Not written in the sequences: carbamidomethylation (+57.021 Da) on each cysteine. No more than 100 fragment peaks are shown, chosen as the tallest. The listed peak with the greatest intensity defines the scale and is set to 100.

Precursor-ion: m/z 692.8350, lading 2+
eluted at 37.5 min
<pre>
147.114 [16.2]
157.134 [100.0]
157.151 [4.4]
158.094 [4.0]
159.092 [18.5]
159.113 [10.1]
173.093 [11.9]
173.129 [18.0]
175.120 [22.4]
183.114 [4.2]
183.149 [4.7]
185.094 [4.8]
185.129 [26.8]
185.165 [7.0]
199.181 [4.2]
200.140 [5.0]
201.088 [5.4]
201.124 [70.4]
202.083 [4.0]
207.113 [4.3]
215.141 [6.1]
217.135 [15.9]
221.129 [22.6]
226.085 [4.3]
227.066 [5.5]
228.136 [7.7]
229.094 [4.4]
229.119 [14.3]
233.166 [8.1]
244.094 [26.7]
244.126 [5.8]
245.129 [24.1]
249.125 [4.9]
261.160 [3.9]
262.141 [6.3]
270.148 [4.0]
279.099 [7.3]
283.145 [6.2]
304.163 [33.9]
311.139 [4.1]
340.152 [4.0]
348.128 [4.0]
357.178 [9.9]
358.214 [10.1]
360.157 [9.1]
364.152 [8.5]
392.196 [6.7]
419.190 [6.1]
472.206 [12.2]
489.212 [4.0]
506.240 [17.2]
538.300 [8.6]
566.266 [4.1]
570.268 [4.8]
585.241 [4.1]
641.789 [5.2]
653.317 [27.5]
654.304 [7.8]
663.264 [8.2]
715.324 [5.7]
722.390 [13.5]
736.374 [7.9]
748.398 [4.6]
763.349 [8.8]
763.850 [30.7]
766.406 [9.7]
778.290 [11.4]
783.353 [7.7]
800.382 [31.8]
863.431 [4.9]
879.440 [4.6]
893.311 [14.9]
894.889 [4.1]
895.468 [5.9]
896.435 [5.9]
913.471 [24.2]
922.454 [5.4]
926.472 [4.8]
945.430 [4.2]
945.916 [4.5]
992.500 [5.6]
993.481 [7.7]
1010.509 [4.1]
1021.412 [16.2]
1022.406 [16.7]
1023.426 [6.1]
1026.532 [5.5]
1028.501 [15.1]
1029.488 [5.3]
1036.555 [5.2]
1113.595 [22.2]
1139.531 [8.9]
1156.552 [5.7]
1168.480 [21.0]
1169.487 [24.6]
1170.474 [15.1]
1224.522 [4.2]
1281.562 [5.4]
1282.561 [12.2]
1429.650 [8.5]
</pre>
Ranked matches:
1. DIQDIFFNNMK: almost certain, 99%
Mods: none
Chemical formula: C62H93N15O19S
Theoretical neutral mass: 1383.6493 Da
Precursor mass error: +4.4 ppm
Explained intensity: 26%
Measured neutral mass: 1383.655 Da
Order not fixed by the main ion series: D1-I2, N9-M10
Peak identities:
147.11 y1
201.12 a2
229.12 b2
340.15 b3-NH3
357.18 b3
392.20 y3
472.21 b4
489.21 y4-NH3
506.24 y4
570.27 y9-NH3++
653.32 y5
715.32 b6-NH3
783.35 y6-NH3
800.38 y6
879.44 b7
896.44 y7-NH3
913.47 y7
993.48 b8
1028.50 y8
1139.53 y9-NH3
1156.55 y9

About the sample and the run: Proteins were proteolysed with trypsin. Fragmented by HCD.